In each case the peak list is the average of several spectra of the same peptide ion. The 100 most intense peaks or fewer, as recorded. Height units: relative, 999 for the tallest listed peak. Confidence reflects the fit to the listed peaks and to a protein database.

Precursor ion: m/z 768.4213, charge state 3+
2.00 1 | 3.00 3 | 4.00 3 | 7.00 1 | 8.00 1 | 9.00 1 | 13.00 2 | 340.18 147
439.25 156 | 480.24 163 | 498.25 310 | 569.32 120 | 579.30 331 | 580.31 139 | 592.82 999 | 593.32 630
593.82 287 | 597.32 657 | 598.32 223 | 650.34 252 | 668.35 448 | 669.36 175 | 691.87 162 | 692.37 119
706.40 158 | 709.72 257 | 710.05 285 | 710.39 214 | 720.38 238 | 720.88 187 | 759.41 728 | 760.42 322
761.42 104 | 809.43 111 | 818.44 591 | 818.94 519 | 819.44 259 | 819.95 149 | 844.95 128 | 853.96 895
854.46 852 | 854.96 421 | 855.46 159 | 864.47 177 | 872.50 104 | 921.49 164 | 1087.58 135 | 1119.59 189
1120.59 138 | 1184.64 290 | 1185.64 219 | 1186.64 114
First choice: SAPELVAPVGPTPGGTLPLSSIDK
P(correct): 0.90
Elemental formula: C103H171N25O34
Share of listed intensity explained: 93%
Order not shown by the fragments: S1-L5, P8-V9, P11-T12, G14-T16, P18-K24
Fragment ions: y7 759.41 | y8 872.50 | y11 1087.58 | y12 1184.64 | y12++ 592.82 | y14++ 691.87 | y15++ 720.38 | y17++ 818.44 | y18++ 853.96 | b5 498.25 | b6 597.32 | b7 668.35 | b9 864.47 | b10 921.49 | b12 1119.59 | y17-H2O++ 809.43 | y18-H2O++ 844.95 | b5-H2O 480.24 | b6-H2O 579.30 | b7-H2O 650.34 | a6 569.32 | int. PEL 340.18 | int. PELV 439.25 | b6-H2O isotope 580.31 | y12++ isotope 593.32 | y12++ 2nd isotope 593.82 | b6 isotope 598.32 | b7 isotope 669.36 | y14++ isotope 692.37 | y15++ isotope 720.88 | y7 isotope 760.42 | y7 2nd isotope 761.42 | y17++ isotope 818.94 | y17++ 2nd isotope 819.44 | y17++ 3rd isotope 819.95 | y18++ isotope 854.46 | y18++ 2nd isotope 854.96 | y18++ 3rd isotope 855.46 | b12 isotope 1120.59 | y12 isotope 1185.64 | y12 2nd isotope 1186.64

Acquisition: Biological source: Zea mays. Fragmentation was carried out by CID.